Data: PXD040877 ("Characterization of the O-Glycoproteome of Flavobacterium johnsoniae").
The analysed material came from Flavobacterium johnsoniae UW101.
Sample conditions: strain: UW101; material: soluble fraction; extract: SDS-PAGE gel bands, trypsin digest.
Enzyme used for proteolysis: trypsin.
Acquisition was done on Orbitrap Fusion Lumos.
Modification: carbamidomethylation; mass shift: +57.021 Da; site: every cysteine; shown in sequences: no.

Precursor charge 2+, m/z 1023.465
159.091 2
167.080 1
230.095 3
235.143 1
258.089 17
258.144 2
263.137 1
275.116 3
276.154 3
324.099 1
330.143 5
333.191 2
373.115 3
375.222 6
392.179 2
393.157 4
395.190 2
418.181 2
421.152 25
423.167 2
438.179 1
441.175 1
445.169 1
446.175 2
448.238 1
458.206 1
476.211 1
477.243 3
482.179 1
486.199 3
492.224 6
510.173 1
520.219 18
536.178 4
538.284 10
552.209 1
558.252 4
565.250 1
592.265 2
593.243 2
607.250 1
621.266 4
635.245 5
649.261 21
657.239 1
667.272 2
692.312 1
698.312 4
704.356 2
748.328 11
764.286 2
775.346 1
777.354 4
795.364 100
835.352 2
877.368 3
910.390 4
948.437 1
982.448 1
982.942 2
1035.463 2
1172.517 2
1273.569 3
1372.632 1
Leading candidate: QM(+15.99)GGHFVTHSLNEDGSWK
Certainty: 90%
Could also be: -
Modified residues: oxidation on M2; Elemental formula: C88H128N26O29S; Calculated mass: 2044.9061 Da; Cleavages seen: 9 of 17; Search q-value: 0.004; From protein: 3-methyl-2-oxobutanoate dehydrogenase (2-methylpropanoyl-transferring) (Fjoh_4512, A5FBA2); Residues: 112-129
Peak assignments: W immonium = 159.091; b2-H2O = 258.089; y2 = 333.191; b4-NH3 = 373.115; y4 = 477.243; b5-NH3 = 510.173; y5 = 592.265; b6-NH3 = 657.239; y7 = 835.352; y8 = 948.437; y9 = 1035.463; y10 = 1172.517; y11 = 1273.569; y12 = 1372.632